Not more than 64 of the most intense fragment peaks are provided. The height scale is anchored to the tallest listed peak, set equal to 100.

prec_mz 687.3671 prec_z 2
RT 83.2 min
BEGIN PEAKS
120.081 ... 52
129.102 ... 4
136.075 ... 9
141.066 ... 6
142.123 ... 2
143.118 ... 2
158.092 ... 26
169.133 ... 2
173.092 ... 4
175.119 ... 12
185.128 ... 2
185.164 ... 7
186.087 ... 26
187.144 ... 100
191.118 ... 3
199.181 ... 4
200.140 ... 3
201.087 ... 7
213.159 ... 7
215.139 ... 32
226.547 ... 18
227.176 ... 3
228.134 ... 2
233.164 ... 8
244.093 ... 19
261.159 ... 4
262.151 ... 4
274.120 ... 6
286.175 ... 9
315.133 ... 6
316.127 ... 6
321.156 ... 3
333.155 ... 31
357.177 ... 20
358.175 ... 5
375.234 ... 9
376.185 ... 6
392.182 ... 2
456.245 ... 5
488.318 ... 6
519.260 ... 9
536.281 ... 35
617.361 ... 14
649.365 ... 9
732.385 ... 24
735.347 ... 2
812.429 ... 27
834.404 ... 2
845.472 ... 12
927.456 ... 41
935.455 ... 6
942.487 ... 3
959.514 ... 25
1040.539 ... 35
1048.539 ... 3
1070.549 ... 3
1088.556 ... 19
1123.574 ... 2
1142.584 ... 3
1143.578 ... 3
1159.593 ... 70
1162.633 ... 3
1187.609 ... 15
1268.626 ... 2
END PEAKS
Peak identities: {"187.144": "a2", "1159.593": "y10", "215.139": "b2", "158.092": "y1-NH3", "959.514": "y8", "732.385": "y6", "357.177": "internal ENL", "244.093": "internal EN", "1088.556": "y9", "617.361": "y5", "175.119": "y1", "845.472": "y7", "375.234": "y3", "286.175": "b3", "201.087": "internal AE", "488.318": "y4", "173.092": "internal AE-CO", "199.181": "internal IL-CO", "262.151": "y2", "1070.549": "y9-H2O", "942.487": "y8-NH3", "227.176": "internal IL", "200.140": "internal NL-CO", "228.134": "internal NL", "185.128": "internal IA"}
Candidate peptides:
#1 TIAENLDEILSR (firm)
Mods: none; Theoretical neutral mass: 1372.7198 Da; Backbone bonds with an ion: 10 of 11; Order not shown by the fragments: T1-I2
Apparently also in the isolation window: NAFLDYIPTYR/2 at m/z 686.85, with b2 186.087, b3 333.155, y4 536.281, y5 649.365, y6 812.429, y7 927.456, y8 1040.539, y9 1187.609

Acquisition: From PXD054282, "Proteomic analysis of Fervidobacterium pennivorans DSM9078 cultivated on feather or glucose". Species sampled: Fervidobacterium pennivorans DSM 9078. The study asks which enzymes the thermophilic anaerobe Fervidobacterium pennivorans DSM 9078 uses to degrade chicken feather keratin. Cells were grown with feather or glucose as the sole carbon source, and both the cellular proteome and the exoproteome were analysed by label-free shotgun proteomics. Recorded for this sample: strain: DSM 9078; genome: CP003260. For digestion, trypsin was used. Mass spectrometer used: Orbitrap Exploris 480.